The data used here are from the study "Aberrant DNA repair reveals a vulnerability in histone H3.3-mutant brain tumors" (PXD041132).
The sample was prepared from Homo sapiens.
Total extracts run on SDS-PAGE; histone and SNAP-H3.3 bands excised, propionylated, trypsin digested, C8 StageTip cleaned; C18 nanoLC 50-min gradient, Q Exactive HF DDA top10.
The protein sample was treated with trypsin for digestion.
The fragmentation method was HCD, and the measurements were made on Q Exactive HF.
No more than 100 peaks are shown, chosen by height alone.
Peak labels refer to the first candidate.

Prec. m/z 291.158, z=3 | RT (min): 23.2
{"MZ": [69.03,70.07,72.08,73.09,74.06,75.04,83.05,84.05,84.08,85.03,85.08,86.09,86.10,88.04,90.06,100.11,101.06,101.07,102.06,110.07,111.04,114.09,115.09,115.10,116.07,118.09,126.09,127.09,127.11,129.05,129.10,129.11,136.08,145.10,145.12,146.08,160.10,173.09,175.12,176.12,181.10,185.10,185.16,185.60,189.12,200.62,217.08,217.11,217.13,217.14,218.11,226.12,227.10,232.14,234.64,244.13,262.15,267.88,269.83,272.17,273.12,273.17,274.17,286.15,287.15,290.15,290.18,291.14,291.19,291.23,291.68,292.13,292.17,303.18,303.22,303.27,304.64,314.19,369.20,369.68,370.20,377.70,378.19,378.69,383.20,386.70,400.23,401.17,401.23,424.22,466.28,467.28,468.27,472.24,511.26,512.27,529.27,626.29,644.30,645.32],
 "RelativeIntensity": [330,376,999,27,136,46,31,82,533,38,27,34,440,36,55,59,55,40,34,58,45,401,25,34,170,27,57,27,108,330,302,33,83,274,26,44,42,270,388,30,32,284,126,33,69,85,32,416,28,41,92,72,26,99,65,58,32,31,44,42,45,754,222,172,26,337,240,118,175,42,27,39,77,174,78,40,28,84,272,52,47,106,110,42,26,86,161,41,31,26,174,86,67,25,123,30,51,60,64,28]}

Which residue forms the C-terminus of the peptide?
R, arginine.

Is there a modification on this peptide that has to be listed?
No, none to report.

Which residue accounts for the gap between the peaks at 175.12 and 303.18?
gap=128.06; residue=glutamine (Q); residue mass=128.06

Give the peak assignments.
70.07 (immonium P), 72.08 (immonium V), 73.09 (immonium V 13C), 84.05 (immonium E-18), 84.08 (immonium K-17), 85.08 (immonium K-17 13C), 88.04 (immonium D), 101.07 (immonium Q), 102.06 (immonium E), 129.11 (immonium R), 175.12 (y(1)), 176.12 (y(1) 13C), 200.62 (y(3)^2), 286.15 (y(2)-17), 287.15 (y(2)-17 13C), 303.18 (y(2)), 377.70 (y(6)-18^2), 378.19 (y(6)-17^2), 378.69 (y(6)-17^2 13C), 383.20 (y(3)-17), 386.70 (y(6)^2), 400.23 (y(3)), 401.23 (y(3) 13C), 472.24 (b(4)), 511.26 (y(4)-18), 512.27 (y(4)-18 13C), 529.27 (y(4)), 626.29 (y(5)-18), 644.30 (y(5))

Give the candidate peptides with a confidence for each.
* VKDEPQR, very high

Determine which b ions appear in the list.
b4.

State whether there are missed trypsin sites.
Cleavage was missed after K2, for a total of 1.

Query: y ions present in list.
y1, y2, y3, y4, y5 and y6.